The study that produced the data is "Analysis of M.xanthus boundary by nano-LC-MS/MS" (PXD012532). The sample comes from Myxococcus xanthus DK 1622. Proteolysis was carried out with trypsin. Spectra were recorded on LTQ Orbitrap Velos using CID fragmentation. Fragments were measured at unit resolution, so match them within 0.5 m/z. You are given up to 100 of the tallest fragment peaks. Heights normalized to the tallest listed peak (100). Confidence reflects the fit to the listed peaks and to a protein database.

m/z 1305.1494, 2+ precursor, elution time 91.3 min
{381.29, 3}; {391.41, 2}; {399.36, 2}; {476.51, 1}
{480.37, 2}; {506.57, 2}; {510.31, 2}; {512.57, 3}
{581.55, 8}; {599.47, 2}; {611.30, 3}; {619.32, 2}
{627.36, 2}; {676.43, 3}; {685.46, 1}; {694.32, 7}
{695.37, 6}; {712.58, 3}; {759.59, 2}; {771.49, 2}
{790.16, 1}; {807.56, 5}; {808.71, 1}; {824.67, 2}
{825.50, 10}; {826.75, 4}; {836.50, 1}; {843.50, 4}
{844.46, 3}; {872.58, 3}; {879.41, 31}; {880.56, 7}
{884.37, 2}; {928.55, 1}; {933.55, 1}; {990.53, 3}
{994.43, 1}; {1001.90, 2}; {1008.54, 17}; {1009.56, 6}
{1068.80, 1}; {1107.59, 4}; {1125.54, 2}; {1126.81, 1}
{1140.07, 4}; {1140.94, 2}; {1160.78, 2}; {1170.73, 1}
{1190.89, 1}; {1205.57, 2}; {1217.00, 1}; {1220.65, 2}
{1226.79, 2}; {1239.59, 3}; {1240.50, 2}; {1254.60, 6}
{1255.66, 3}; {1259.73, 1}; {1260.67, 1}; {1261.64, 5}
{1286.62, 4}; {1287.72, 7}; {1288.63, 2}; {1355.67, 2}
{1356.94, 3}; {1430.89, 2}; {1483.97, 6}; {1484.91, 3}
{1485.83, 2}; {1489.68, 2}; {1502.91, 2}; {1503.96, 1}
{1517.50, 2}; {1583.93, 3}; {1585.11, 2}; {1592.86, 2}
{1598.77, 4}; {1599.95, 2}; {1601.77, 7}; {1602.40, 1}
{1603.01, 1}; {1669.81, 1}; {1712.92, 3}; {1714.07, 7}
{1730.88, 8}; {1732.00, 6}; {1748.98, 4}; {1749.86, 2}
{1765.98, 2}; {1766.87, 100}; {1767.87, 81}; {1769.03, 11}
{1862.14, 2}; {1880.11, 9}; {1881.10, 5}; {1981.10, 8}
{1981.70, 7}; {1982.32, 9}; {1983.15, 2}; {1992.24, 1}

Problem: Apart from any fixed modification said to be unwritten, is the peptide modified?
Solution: Negative.

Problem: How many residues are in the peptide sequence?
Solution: 23 amino acid residues.

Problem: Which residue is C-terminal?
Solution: Residue: arginine (R).

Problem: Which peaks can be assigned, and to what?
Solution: 391.41: y3 +TDR; 619.32: y5 +ID; 879.41: y7 +PY; 1008.54: y8 +E; 1107.59: y9 +V; 1598.77: y13; 1766.87: y15 +PA; 1880.11: y16 +I; 1981.10: y17 +T; 843.50: b8; 1601.77: b15; 1730.88: b16 +E; 990.53: y8-H2O; 1748.98: y15-H2O; 611.30: b6-H2O; 712.58: b7-H2O; 825.50: b8-H2O; 1583.93: b15-H2O; 1712.92: b16-H2O; 880.56: y7 isotope; 1009.56: y8 isotope; 1585.11: b15-H2O isotope; 1599.95: y13 isotope; 1732.00: b16 isotope; 1767.87: y15 isotope; 1881.10: y16 isotope

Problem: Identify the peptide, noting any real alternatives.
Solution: ISMPTVTIPADQTFVEPYIDTDR
ID confidence: confident, 99%

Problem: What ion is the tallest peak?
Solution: mz=1766.87; ion=y15; description=the last 15 residues (PADQTFVEPYIDTDR), charge 1+

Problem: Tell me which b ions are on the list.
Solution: b8, b15 and b16.

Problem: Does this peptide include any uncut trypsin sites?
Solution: It has none.

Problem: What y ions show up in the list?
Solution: y3, y5, y7, y8, y9, y13, y15, y16 and y17.